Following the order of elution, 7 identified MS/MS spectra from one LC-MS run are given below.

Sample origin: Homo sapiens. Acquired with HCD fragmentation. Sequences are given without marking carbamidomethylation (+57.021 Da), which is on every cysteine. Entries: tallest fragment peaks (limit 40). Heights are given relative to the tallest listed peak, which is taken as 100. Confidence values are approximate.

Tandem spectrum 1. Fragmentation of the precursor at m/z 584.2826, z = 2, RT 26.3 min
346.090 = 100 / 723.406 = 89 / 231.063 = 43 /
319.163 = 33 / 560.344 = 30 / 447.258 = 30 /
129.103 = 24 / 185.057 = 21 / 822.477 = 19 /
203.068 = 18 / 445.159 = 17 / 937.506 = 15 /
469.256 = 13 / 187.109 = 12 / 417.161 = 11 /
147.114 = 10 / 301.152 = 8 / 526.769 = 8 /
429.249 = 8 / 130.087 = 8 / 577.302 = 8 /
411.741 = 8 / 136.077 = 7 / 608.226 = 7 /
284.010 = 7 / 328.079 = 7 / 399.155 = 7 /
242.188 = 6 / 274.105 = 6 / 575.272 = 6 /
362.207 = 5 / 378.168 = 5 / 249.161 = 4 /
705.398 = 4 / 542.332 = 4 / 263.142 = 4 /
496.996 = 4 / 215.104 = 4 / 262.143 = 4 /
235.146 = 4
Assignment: DDDVYIKGDK
Confidence in the match: near certain, 99%
Alternatives: nothing close
Mods: none | Bonds covered: 9 of 9 | Observed mass: 1166.551 Da
Marked peaks:
346.090 = 100 b(3) / 723.406 = 89 y(6) / 231.063 = 43 b(2) /
319.163 = 33 y(3) / 560.344 = 30 y(5) / 447.258 = 30 y(4) /
129.103 = 24 y(1)-H2O / 185.057 = 21 ? / 822.477 = 19 y(7) /
203.068 = 18 a(2) / 445.159 = 17 b(4) / 937.506 = 15 y(8) /
469.256 = 13 y(8)^2 / 187.109 = 12 internal DV-CO / 417.161 = 11 a(4) /
147.114 = 10 y(1) / 301.152 = 8 y(3)-H2O / 526.769 = 8 y(9)^2 /
429.249 = 8 y(4)-H2O / 130.087 = 8 y(1)-NH3 / 577.302 = 8 ? /
411.741 = 8 y(7)^2 / 136.077 = 7 Y immonium / 608.226 = 7 b(5) /
284.010 = 7 ? / 328.079 = 7 b(3)-H2O / 399.155 = 7 ? /
242.188 = 6 internal IK / 274.105 = 6 ? / 575.272 = 6 parent-H2O^2 /
362.207 = 5 y(6)^2 / 378.168 = 5 internal DVY / 249.161 = 4 ? /
705.398 = 4 y(6)-H2O / 542.332 = 4 y(5)-H2O / 263.142 = 4 internal VY /
496.996 = 4 ? / 215.104 = 4 internal DV / 262.143 = 4 y(2) /
235.146 = 4 internal VY-CO

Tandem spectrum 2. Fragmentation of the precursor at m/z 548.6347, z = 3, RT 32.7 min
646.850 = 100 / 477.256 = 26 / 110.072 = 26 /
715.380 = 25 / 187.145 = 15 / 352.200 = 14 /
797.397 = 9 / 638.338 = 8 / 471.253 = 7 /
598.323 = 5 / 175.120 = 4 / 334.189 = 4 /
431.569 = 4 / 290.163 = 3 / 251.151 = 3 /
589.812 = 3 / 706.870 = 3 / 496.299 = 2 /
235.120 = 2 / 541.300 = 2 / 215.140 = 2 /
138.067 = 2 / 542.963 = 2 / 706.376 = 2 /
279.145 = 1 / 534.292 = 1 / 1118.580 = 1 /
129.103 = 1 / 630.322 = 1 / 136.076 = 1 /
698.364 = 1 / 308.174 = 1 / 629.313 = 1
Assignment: TLHPNKRPAYQYR
Confidence in the match: near certain, 99%
Alternatives: nothing close
Mods: none | Bonds covered: 8 of 12 | Observed mass: 1642.882 Da
Marked peaks:
646.850 = 100 y(10)^2 / 477.256 = 26 y(7)^2 / 110.072 = 26 H immonium /
715.380 = 25 y(11)^2 / 187.145 = 15 a(2) / 352.200 = 14 b(3) /
797.397 = 9 y(6) / 638.338 = 8 y(10)-NH3^2 / 471.253 = 7 ? /
598.323 = 5 y(9)^2 / 175.120 = 4 y(1) / 334.189 = 4 b(3)-H2O /
431.569 = 4 y(10)^3 / 290.163 = 3 ? / 251.151 = 3 internal LH /
589.812 = 3 y(9)-NH3^2 / 706.870 = 3 y(11)-NH3^2 / 496.299 = 2 internal PNKR /
235.120 = 2 internal HP / 541.300 = 2 y(8)^2 / 215.140 = 2 b(2) /
138.067 = 2 ? / 542.963 = 2 parent-NH3^3 / 706.376 = 2 ? /
279.145 = 1 ? / 534.292 = 1 ? / 1118.580 = 1 ? /
129.103 = 1 ? / 630.322 = 1 ? / 136.076 = 1 Y immonium /
698.364 = 1 ? / 308.174 = 1 ? / 629.313 = 1 y(4)

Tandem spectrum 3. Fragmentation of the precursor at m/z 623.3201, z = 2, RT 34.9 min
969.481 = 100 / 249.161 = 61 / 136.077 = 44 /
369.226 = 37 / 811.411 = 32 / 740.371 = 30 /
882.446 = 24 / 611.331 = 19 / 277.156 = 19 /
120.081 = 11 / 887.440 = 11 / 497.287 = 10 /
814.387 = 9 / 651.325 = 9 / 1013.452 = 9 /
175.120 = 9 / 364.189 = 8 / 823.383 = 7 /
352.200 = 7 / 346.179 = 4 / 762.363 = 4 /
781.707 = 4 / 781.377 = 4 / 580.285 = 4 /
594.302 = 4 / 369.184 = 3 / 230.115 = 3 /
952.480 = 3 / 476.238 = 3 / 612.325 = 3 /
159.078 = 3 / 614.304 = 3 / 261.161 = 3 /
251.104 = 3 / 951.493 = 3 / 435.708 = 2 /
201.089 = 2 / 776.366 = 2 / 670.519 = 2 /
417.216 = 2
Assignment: LYSAAENQPPR
Confidence in the match: near certain, 99%
Alternatives: nothing close
Mods: none | Bonds covered: 8 of 10 | Observed mass: 1244.626 Da
Marked peaks:
969.481 = 100 y(9) / 249.161 = 61 a(2) / 136.077 = 44 Y immonium /
369.226 = 37 y(3) / 811.411 = 32 y(7) / 740.371 = 30 y(6) /
882.446 = 24 y(8) / 611.331 = 19 y(5) / 277.156 = 19 b(2) /
120.081 = 11 ? / 887.440 = 11 ? / 497.287 = 10 y(4) /
814.387 = 9 ? / 651.325 = 9 ? / 1013.452 = 9 ? /
175.120 = 9 y(1) / 364.189 = 8 b(3) / 823.383 = 7 ? /
352.200 = 7 y(3)-NH3 / 346.179 = 4 b(3)-H2O / 762.363 = 4 ? /
781.707 = 4 ? / 781.377 = 4 ? / 580.285 = 4 ? /
594.302 = 4 y(5)-NH3 / 369.184 = 3 ? / 230.115 = 3 internal SAA /
952.480 = 3 ? / 476.238 = 3 y(9)-H2O^2 / 612.325 = 3 ? /
159.078 = 3 internal SA / 614.304 = 3 ? / 261.161 = 3 ? /
251.104 = 3 internal YS / 951.493 = 3 ? / 435.708 = 2 ? /
201.089 = 2 internal AE / 776.366 = 2 ? / 670.519 = 2 ? /
417.216 = 2 b(4)-H2O

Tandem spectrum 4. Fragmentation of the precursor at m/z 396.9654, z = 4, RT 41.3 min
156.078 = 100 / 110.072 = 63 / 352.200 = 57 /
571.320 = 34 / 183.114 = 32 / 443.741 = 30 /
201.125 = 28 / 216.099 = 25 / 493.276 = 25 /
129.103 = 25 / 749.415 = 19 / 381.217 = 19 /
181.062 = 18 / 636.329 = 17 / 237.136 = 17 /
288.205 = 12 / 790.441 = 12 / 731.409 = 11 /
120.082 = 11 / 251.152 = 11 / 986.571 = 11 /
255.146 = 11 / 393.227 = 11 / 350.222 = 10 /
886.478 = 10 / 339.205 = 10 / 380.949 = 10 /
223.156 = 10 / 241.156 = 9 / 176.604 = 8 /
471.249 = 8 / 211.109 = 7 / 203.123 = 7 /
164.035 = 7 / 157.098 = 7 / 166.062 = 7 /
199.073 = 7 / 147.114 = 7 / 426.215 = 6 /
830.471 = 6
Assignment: SQEVGVVHIFHPVH
Confidence in the match: near certain, 99%
Alternatives: nothing close
Mods: none | Bonds covered: 9 of 13 | Observed mass: 1583.832 Da
Marked peaks:
156.078 = 100 y(1) / 110.072 = 63 H immonium / 352.200 = 57 y(3) /
571.320 = 34 y(10)^2 / 183.114 = 32 ? / 443.741 = 30 y(7)^2 /
201.125 = 28 ? / 216.099 = 25 b(2) / 493.276 = 25 y(8)^2 /
129.103 = 25 internal VG-CO / 749.415 = 19 y(6) / 381.217 = 19 y(10)^3 /
181.062 = 18 ? / 636.329 = 17 y(5) / 237.136 = 17 y(2)-H2O /
288.205 = 12 ? / 790.441 = 12 ? / 731.409 = 11 ? /
120.082 = 11 F immonium / 251.152 = 11 internal HI / 986.571 = 11 ? /
255.146 = 11 y(2) / 393.227 = 11 internal GVVH / 350.222 = 10 internal VHI /
886.478 = 10 y(7) / 339.205 = 10 ? / 380.949 = 10 ? /
223.156 = 10 internal HI-CO / 241.156 = 9 ? / 176.604 = 8 y(3)^2 /
471.249 = 8 y(4)-H2O / 211.109 = 7 ? / 203.123 = 7 ? /
164.035 = 7 ? / 157.098 = 7 internal VG / 166.062 = 7 ? /
199.073 = 7 b(2)-NH3 / 147.114 = 7 ? / 426.215 = 6 ? /
830.471 = 6 ?

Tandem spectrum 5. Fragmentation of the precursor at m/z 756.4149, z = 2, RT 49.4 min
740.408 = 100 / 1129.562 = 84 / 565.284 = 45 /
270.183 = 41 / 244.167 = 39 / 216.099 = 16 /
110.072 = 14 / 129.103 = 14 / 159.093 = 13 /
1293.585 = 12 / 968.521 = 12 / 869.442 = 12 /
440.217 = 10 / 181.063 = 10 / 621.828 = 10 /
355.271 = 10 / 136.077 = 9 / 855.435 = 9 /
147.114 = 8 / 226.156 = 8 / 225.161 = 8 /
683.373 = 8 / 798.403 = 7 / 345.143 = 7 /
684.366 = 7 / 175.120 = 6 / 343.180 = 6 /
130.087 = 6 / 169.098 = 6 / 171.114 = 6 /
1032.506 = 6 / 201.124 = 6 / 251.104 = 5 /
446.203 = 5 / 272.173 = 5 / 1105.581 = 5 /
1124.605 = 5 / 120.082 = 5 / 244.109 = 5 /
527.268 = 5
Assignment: LGVIPSFNHFQPR
Confidence in the match: near certain, 99%
Alternatives: nothing close
Mods: none | Bonds covered: 8 of 12 | Observed mass: 1510.815 Da
Marked peaks:
740.408 = 100 ? / 1129.562 = 84 y(9) / 565.284 = 45 y(9)^2 /
270.183 = 41 b(3) / 244.167 = 39 ? / 216.099 = 16 ? /
110.072 = 14 H immonium / 129.103 = 14 ? / 159.093 = 13 ? /
1293.585 = 12 ? / 968.521 = 12 ? / 869.442 = 12 ? /
440.217 = 10 ? / 181.063 = 10 ? / 621.828 = 10 y(10)^2 /
355.271 = 10 ? / 136.077 = 9 ? / 855.435 = 9 ? /
147.114 = 8 ? / 226.156 = 8 ? / 225.161 = 8 ? /
683.373 = 8 ? / 798.403 = 7 y(6) / 345.143 = 7 ? /
684.366 = 7 y(5) / 175.120 = 6 y(1) / 343.180 = 6 ? /
130.087 = 6 ? / 169.098 = 6 ? / 171.114 = 6 b(2) /
1032.506 = 6 y(8) / 201.124 = 6 ? / 251.104 = 5 ? /
446.203 = 5 internal PSFN / 272.173 = 5 y(2) / 1105.581 = 5 ? /
1124.605 = 5 ? / 120.082 = 5 F immonium / 244.109 = 5 ? /
527.268 = 5 ?

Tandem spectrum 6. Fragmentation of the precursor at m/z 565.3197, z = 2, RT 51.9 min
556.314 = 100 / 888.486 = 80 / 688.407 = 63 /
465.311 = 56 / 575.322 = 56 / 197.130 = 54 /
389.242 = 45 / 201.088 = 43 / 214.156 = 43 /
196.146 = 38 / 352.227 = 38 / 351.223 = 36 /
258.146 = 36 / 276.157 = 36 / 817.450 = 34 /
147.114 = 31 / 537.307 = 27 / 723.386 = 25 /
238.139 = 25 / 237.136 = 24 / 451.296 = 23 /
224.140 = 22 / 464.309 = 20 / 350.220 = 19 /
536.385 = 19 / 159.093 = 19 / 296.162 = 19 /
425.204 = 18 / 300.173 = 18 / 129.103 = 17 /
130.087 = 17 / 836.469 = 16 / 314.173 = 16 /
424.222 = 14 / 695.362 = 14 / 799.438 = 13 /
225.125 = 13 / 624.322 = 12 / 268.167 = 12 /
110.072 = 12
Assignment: QLAELWLEK
Confidence in the match: near certain, 99%
Alternatives: nothing close
Mods: none | Bonds covered: 7 of 8 | Observed mass: 1128.625 Da
Marked peaks:
556.314 = 100 parent-H2O^2 / 888.486 = 80 y(7) / 688.407 = 63 y(5) /
465.311 = 56 ? / 575.322 = 56 y(4) / 197.130 = 54 ? /
389.242 = 45 y(3) / 201.088 = 43 internal AE / 214.156 = 43 a(2) /
196.146 = 38 ? / 352.227 = 38 ? / 351.223 = 36 ? /
258.146 = 36 y(2)-H2O / 276.157 = 36 y(2) / 817.450 = 34 y(6) /
147.114 = 31 y(1) / 537.307 = 27 b(5)-H2O / 723.386 = 25 b(6)-H2O /
238.139 = 25 ? / 237.136 = 24 ? / 451.296 = 23 ? /
224.140 = 22 b(2)-H2O / 464.309 = 20 ? / 350.220 = 19 ? /
536.385 = 19 ? / 159.093 = 19 W immonium / 296.162 = 19 b(3)-NH3 /
425.204 = 18 b(4)-NH3 / 300.173 = 18 internal LW / 129.103 = 17 y(1)-H2O /
130.087 = 17 y(1)-NH3 / 836.469 = 16 b(7)-H2O / 314.173 = 16 internal LAE /
424.222 = 14 b(4)-H2O / 695.362 = 14 ? / 799.438 = 13 y(6)-H2O /
225.125 = 13 b(2)-NH3 / 624.322 = 12 ? / 268.167 = 12 ? /
110.072 = 12 ?

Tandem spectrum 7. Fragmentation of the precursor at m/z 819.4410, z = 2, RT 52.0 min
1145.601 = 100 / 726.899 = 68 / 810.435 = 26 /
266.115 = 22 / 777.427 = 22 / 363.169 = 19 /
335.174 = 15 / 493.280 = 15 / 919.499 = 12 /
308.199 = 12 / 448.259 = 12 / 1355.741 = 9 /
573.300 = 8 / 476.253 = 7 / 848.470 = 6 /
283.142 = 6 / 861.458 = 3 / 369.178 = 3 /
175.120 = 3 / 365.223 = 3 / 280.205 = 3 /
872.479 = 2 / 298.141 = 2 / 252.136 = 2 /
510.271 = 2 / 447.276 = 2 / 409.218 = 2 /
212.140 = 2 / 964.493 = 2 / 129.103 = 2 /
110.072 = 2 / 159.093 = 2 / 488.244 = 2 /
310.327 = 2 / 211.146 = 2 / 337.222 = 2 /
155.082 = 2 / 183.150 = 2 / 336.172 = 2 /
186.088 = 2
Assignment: QGPPLPEAAPGITSFR
Confidence in the match: near certain, 99%
Alternatives: nothing close
Mods: none | Bonds covered: 9 of 15 | Observed mass: 1636.867 Da
Marked peaks:
1145.601 = 100 y(11) / 726.899 = 68 y(14)^2 / 810.435 = 26 parent-H2O^2 /
266.115 = 22 b(3)-NH3 / 777.427 = 22 y(7) / 363.169 = 19 b(4)-NH3 /
335.174 = 15 ? / 493.280 = 15 b(5) / 919.499 = 12 y(9) /
308.199 = 12 internal PPL / 448.259 = 12 ? / 1355.741 = 9 y(13) /
573.300 = 8 y(11)^2 / 476.253 = 7 b(5)-NH3 / 848.470 = 6 y(8) /
283.142 = 6 b(3) / 861.458 = 3 b(9) / 369.178 = 3 internal PEAA /
175.120 = 3 y(1) / 365.223 = 3 internal GPPL / 280.205 = 3 ? /
872.479 = 2 ? / 298.141 = 2 internal PEA / 252.136 = 2 internal GPP /
510.271 = 2 y(4) / 447.276 = 2 ? / 409.218 = 2 y(3) /
212.140 = 2 ? / 964.493 = 2 ? / 129.103 = 2 ? /
110.072 = 2 ? / 159.093 = 2 ? / 488.244 = 2 ? /
310.327 = 2 ? / 211.146 = 2 internal PL / 337.222 = 2 ? /
155.082 = 2 internal GP / 183.150 = 2 internal PL-CO / 336.172 = 2 ? /
186.088 = 2 b(2)